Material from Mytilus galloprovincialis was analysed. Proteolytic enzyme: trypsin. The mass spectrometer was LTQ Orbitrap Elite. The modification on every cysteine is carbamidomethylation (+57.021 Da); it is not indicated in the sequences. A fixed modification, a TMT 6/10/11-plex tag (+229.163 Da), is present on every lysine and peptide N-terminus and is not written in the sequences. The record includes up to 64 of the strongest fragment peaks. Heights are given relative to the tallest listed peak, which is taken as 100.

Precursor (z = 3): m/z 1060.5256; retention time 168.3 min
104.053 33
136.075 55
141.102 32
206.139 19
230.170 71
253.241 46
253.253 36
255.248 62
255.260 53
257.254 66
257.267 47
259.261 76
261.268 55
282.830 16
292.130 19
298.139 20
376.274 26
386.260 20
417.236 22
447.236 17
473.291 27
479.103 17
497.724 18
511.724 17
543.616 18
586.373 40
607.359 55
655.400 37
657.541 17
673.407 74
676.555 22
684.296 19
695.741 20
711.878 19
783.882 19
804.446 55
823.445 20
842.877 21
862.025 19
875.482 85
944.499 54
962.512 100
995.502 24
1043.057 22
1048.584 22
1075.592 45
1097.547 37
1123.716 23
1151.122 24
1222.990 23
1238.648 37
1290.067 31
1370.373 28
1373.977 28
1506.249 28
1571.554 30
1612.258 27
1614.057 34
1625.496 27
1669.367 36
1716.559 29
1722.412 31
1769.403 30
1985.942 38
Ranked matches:
1) GVSISMASLYQPAEDGTFTCLDGSSK	90%
Formula: C131[13C]8H221N31[15N]2O47S2 | Calculated mass: 3178.5568 Da | Precursor mass error: -0.6 ppm | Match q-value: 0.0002 | From protein: Glucosidase 2 subunit beta (MGAL_10B008376, A0A8B6BHJ8) | Residues: 29-54
Labelled peaks: [(104.053, "immonium M"), (136.075, "immonium Y"), (230.170, "whole tag"), (298.139, "internal-PAE"), (376.274, "y1"), (386.260, "b2"), (473.291, "b3"), (586.373, "b4"), (607.359, "y4"), (655.400, "b5-H2O"), (673.407, "b5"), (804.446, "b6"), (875.482, "b7"), (944.499, "b8-H2O"), (962.512, "b8"), (995.502, "y7"), (1075.592, "b9")]